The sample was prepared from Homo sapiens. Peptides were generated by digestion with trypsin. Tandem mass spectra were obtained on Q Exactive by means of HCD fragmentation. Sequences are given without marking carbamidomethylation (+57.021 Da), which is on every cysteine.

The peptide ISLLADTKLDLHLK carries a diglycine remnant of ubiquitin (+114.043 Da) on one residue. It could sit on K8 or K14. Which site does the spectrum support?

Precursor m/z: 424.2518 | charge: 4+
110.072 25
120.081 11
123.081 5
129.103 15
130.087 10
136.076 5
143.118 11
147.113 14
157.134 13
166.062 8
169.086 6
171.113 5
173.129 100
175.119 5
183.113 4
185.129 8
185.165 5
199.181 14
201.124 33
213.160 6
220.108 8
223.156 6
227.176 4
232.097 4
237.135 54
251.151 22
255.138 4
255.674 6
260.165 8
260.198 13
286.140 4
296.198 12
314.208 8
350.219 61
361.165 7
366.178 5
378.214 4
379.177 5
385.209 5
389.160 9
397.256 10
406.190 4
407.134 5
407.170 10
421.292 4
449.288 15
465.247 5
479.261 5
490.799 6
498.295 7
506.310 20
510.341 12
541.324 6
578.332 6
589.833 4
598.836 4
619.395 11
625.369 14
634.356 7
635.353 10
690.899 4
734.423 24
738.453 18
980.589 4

y_1 at 147.113, y_5 at 625.369 and y_6 at 738.453 will fit K8 but will not fit K14. The peptide is ISLLADTK[GG]LDLHLK, with the modification on K8.

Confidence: very high, 99%
Identified fragments: immonium H = 110.072 | y_1-H2O = 129.103 | y_1-NH3 = 130.087 | y_1 = 147.113 | internal LA-CO = 157.134 | a_2 = 173.129 | b_2-H2O = 183.113 | internal LA = 185.129 | internal LL-CO = 199.181 | b_2 = 201.124 | internal LH-CO = 223.156 | internal LL = 227.176 | internal LH = 251.151 | y_4++ = 255.674 | y_2 = 260.198 | b_3-H2O = 296.198 | b_3 = 314.208 | internal DLH = 366.178 | y_3 = 397.256 | internal LDLH = 479.261 | y_7++ = 490.799 | y_4 = 510.341 | y_8++ = 541.324 | y_9-H2O++ = 589.833 | y_9++ = 598.836 | y_5 = 625.369 | y_10++ = 634.356 | y_11++ = 690.899 | y_6 = 738.453 | y_7 = 980.589